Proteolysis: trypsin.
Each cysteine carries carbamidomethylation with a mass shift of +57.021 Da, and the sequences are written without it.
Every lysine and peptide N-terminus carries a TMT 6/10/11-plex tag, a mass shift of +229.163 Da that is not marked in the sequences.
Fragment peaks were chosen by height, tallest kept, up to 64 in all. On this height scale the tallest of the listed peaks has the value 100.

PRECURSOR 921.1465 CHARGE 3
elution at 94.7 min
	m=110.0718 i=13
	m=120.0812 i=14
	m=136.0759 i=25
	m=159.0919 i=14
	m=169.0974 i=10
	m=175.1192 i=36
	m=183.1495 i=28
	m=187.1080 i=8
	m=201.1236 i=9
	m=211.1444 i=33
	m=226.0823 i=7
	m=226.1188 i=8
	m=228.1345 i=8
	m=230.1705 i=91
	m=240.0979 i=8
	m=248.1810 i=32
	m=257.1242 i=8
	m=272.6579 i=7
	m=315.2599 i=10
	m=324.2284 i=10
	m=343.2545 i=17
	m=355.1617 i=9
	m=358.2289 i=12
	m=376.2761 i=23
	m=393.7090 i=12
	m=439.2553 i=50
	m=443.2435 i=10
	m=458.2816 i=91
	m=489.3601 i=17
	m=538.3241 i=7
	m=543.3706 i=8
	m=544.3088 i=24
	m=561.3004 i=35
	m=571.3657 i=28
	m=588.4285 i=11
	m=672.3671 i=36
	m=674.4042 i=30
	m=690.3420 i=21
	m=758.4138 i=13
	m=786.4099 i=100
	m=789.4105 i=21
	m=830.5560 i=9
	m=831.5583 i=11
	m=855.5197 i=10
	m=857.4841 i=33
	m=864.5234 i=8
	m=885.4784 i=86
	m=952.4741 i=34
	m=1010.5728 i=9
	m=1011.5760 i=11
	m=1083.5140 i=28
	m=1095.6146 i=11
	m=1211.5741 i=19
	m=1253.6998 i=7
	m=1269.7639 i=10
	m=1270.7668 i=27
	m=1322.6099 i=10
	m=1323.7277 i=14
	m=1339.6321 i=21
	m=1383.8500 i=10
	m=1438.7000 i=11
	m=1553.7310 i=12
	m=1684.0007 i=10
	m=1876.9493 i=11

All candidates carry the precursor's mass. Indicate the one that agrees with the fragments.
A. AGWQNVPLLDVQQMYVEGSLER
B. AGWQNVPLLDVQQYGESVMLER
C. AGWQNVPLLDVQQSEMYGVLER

A

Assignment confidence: firm, 99%
Annotation:
136.0759  Y immonium
159.0919  W immonium
175.1192  y1
183.1495  int PL-CO
201.1236  int SL
211.1444  int PL
228.1345  int VQ
230.1705  intact tag
257.1242  int QQ
324.2284  int PLL
358.2289  b2
439.2553  int PLLD
538.3241  int PLLDV
544.3088  b3
561.3004  y5
672.3671  b4
690.3420  y6
758.4138  a5
786.4099  b5
789.4105  y7
857.4841  a6
885.4784  b6
952.4741  y8
1083.5140  y9
1095.6146  b8
1211.5741  y10
1322.6099  y11-NH3
1323.7277  b10
1339.6321  y11
1438.7000  y12
1553.7310  y13
1876.9493  y16
Likely interfering peptide: LDLPAGVDIEVKL/2 at m/z 920.56, with b2 458.2816, y2 489.3601, b3 571.3657, y3 588.4285, y5 830.5560, b8 1010.5728, y10 1269.7639